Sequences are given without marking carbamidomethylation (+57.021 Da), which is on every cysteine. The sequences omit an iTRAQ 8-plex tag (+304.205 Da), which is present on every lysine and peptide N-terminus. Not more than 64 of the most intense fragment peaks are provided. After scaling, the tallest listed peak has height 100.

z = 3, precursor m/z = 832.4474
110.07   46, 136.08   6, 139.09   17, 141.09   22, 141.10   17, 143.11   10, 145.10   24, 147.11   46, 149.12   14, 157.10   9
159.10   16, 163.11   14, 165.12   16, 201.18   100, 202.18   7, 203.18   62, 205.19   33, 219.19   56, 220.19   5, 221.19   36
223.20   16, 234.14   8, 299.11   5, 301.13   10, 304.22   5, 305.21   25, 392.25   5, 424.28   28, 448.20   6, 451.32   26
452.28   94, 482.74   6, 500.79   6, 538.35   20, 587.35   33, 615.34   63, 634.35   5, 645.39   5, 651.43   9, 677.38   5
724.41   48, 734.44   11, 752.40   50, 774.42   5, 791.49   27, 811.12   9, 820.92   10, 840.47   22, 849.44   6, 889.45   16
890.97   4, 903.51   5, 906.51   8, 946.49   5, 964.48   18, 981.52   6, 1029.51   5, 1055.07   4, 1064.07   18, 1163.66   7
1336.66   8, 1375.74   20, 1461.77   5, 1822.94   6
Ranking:
  FYHPDKEDGM(ox)LSK | firm, 99%
Mods: oxidation on M10
Chemical formula: C91[13C]21H175N26[15N]3O32S
Precursor mass error: -3.6 ppm
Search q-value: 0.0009
Measured neutral mass: 2494.320 Da
Interpreted peaks:
452.28 b1
615.34 b2
752.40 b3
724.41 a3
110.07 imm H
587.35 a2
424.28 a1
791.49 y5-CH4SO
451.32 y1
305.21 whole tag
538.35 y2
964.48 b5
889.45 internal PDKED
820.92 b8++
651.43 y3
811.12 p-CH4SO+++
906.51 y6-CH4SO
482.74 b5++
136.08 imm Y
849.44 b4
677.38 internal DKE
645.39 internal PDK
774.42 internal PDKE

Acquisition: Biological source: Capra hircus. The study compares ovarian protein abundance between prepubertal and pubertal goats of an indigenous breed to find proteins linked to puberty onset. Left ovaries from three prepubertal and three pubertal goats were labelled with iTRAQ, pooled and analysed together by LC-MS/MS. The sample: strain: Anhui white goat; material: ovary; itraq mix: prepubertal and pubertal ovaries. Digested with trypsin. Instrument of acquisition: Q Exactive HF.